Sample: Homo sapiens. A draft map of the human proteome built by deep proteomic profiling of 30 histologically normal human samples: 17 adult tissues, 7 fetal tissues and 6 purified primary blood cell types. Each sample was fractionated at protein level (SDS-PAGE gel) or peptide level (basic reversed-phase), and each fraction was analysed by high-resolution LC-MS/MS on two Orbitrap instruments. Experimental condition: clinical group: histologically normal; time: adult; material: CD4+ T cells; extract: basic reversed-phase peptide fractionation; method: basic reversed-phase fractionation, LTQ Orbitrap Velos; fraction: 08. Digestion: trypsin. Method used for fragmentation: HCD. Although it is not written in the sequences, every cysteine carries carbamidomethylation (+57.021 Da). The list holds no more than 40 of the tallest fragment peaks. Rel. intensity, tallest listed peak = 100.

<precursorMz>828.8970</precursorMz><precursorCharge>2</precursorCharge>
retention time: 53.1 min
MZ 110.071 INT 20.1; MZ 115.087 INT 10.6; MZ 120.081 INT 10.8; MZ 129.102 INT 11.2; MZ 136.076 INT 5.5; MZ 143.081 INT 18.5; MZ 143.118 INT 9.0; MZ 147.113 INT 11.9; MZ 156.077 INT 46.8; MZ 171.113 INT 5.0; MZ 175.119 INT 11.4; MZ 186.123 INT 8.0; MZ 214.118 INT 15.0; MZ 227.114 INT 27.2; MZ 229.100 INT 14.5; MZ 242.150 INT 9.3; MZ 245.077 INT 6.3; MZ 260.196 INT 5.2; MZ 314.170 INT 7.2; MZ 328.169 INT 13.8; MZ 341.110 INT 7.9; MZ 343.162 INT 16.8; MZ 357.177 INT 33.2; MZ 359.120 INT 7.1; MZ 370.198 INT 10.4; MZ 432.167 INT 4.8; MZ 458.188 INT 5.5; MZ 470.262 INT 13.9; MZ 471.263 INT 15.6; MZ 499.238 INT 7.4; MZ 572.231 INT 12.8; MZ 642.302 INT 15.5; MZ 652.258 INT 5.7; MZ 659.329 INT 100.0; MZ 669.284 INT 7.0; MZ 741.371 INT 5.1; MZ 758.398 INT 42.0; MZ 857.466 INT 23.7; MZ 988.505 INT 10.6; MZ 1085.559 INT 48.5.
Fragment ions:
175.119,y1
186.123,a2
214.118,b2
229.100,int PM
245.077,int ED
328.169,int PMV
341.110,int EDN-H2O
343.162,b3
359.120,int EDN
432.167,y3-NH3
458.188,b4
572.231,b5
642.302,y5-NH3
652.258,b6-NH3
659.329,y5
669.284,b6
741.371,y6-NH3
758.398,y6
857.466,y7
988.505,y8
1085.559,y9
ID: [Carbamyl]-GIEDNPMVVPLCNR
Conf.: 99%
Also possible: none close
Molecular formula: C68H113N21O23S2; Calculated mass: 1655.7760 Da; Bond coverage: 9 of 13; From protein: Valine--tRNA ligase (VARS1, P26640); Protein positions: 652-665